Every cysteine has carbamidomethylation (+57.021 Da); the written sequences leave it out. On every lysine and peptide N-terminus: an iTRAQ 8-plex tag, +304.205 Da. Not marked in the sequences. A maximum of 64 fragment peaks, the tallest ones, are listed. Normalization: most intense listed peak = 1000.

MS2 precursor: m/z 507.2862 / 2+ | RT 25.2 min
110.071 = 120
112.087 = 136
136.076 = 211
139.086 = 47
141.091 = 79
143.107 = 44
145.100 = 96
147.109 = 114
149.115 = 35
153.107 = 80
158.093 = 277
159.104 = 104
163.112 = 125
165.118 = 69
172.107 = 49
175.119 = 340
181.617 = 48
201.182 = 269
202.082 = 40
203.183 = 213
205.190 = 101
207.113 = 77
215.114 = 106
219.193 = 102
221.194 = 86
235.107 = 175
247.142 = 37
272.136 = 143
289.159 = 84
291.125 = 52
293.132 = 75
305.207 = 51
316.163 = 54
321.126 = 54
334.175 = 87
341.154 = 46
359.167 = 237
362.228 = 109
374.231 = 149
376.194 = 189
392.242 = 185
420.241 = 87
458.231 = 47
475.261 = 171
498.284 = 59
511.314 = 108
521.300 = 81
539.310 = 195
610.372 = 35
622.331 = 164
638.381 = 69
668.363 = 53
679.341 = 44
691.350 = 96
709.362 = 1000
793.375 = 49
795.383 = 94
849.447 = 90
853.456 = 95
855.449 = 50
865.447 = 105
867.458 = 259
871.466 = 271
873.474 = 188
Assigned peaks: imm R-NH3 (112.087) | y1-NH3 (158.093) | y1 (175.119) | int SGG (202.082) | y2-NH3 (215.114) | y3-NH3 (272.136) | y3 (289.159) | int FVS-H2O (316.163) | int FVS (334.175) | y4-NH3 (359.167) | y4 (376.194) | b1 (392.242) | y5-NH3 (458.231) | y5 (475.261) | prec-H2O++ (498.284) | a2 (511.314) | b2-H2O (521.300) | b2 (539.310) | y6 (622.331) | b3 (638.381)
Leading candidate: SFVSGGR, high
Chemical formula: C37[13C]7H72N13[15N]O13 | Calculated monoisotopic mass: 1012.5608 Da | Explained intensity: 34% | Cleavages seen: 5 of 6 | Residues whose order the peaks leave open: none

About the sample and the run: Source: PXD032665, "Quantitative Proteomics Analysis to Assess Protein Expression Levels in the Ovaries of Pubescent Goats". Material from Capra hircus was analysed. Sample conditions: strain: Anhui white goat; material: ovary; itraq mix: prepubertal and pubertal ovaries. The peptides result from digestion with trypsin. Instrument for these spectra: Q Exactive HF.